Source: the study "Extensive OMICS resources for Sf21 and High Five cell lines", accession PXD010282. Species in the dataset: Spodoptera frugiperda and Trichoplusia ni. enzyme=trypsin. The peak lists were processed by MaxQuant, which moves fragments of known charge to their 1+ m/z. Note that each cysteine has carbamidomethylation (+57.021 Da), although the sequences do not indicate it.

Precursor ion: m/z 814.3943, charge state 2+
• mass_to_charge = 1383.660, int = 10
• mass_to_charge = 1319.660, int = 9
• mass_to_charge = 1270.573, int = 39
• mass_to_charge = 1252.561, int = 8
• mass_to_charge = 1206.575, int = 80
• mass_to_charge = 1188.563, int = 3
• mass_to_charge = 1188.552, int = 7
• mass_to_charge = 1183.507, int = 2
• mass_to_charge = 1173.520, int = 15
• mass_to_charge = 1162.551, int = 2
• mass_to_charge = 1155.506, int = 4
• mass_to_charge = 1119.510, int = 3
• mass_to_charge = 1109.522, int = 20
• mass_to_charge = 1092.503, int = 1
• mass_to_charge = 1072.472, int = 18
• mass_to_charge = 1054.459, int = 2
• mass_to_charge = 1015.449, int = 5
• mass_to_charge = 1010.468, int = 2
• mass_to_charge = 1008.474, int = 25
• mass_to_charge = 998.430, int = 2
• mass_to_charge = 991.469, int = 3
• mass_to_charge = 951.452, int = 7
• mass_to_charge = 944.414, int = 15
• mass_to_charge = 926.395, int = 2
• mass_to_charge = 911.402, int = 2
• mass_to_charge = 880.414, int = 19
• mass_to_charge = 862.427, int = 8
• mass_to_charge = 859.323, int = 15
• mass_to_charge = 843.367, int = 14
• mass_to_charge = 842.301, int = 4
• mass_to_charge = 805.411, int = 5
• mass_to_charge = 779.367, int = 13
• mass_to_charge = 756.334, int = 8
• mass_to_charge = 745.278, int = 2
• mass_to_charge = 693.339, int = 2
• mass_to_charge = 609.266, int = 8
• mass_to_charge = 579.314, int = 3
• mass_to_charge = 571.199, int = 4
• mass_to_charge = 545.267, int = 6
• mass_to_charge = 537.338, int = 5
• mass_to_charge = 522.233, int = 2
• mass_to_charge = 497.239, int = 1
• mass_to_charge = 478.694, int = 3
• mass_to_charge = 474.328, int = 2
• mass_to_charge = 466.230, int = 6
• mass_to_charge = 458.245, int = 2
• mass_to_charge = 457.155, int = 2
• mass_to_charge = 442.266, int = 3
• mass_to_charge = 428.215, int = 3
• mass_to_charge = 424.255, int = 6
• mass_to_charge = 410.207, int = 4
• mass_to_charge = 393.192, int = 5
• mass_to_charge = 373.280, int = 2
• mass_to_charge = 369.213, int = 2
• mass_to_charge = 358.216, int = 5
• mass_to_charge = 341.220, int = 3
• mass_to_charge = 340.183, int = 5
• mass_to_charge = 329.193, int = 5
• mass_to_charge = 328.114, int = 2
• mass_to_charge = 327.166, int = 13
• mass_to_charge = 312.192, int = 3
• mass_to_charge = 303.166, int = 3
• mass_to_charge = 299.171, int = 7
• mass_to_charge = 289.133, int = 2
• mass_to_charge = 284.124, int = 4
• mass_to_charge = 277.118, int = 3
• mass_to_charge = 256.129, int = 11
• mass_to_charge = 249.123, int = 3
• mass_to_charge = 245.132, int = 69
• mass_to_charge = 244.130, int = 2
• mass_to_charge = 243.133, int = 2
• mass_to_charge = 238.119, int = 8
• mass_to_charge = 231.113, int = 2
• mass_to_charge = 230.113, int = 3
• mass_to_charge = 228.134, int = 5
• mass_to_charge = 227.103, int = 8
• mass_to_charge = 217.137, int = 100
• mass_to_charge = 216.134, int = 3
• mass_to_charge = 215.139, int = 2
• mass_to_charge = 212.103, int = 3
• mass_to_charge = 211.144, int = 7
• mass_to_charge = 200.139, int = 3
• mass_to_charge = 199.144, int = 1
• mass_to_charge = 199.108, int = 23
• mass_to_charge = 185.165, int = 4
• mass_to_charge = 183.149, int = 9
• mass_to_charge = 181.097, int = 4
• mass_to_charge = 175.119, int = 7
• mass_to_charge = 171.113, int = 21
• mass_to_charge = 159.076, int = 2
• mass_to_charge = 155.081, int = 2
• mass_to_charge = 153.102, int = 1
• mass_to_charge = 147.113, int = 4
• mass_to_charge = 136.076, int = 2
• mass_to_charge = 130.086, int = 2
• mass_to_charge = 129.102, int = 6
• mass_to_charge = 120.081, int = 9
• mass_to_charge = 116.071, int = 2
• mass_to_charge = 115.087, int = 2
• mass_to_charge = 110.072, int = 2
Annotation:
175.119 y1 +R
393.192 y3 +AM[+15.9949]
522.233 y4 +E
609.266 y5 +S
756.334 y6 +F
843.367 y7 +S
944.414 y8 +T
1015.449 y9 +A
1072.472 y10 +G
1173.520 y11 +T
1270.573 y12 +P
1383.660 y13 +L
245.132 b2 +MI
358.216 b3 +L
329.193 y3-CH4SO
545.267 y5-CH4SO
779.367 y7-CH4SO
880.414 y8-CH4SO
926.395 y8-H2O
951.452 y9-CH4SO
998.430 y9-NH3
1008.474 y10-CH4SO
1054.459 y10-H2O
1109.522 y11-CH4SO
1155.506 y11-H2O
1206.575 y12-CH4SO
1252.561 y12-H2O
1319.660 y13-CH4SO
217.137 a2
159.076 int(TG)
171.113 int(PT-CO)
181.097 int(PT-H2O)
183.149 int(LP-CO)
199.108 int(PT)
211.144 int(LP)
212.103 int(TGA-H2O)
230.113 int(TGA)
238.119 int(PTG-H2O)
256.129 int(PTG)
312.192 int(LPT)
327.166 int(PTGA)
369.213 int(LPTG)
428.215 int(PTGAT)
120.081 immonium F
Proposed peptide: MILPTGATSFSEAM[+15.9949]R
Estimated probability: 99%
Mods: oxidation on M14
Calculated mass: 1626.7746 Da
Intensity explained: 77%
Cleavage: one end was not made by the enzyme